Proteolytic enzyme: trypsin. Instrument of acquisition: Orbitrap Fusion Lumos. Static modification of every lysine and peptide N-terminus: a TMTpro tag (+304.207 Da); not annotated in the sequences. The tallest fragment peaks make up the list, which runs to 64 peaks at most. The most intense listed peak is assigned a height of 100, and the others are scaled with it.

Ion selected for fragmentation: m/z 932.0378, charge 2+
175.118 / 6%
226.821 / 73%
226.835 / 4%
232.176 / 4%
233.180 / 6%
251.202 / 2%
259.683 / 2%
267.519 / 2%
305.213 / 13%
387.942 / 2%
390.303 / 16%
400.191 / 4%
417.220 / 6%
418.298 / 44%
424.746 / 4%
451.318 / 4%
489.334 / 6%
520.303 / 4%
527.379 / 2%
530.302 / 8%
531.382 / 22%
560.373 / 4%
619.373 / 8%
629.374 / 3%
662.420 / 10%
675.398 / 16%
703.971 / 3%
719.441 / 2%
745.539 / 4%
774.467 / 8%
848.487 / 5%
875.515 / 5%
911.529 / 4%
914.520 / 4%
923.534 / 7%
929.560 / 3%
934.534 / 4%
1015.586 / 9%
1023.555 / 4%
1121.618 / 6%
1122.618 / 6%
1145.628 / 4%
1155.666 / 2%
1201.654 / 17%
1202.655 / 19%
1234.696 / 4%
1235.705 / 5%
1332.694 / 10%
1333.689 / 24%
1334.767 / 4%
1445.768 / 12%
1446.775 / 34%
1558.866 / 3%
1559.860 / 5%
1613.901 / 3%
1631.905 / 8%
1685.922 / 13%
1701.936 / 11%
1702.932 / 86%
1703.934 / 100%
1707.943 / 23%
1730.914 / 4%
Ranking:
- LLMGESSVLVLGGQR	99%
Chemical formula: C75[13C]7H144N20[15N]2O24S
Monoisotopic mass: 1862.0620 Da
Explained intensity: 32%
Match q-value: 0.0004
Peak annotations:
418.298 b1
531.382 b2
1202.655 y12 iso1
1201.654 y12
390.303 a1
305.213 intact tag
1445.768 y14
1332.694 y13
662.420 b3
1015.586 y10
530.302 y5
923.534 parent-NH3++
1122.618 b8 iso1
417.220 y4
175.118 y1
1121.618 b8
1235.705 b9 iso1
848.487 b5
400.191 y4-NH3
911.529 y9-NH3
1234.696 b9
629.374 y6
719.441 b4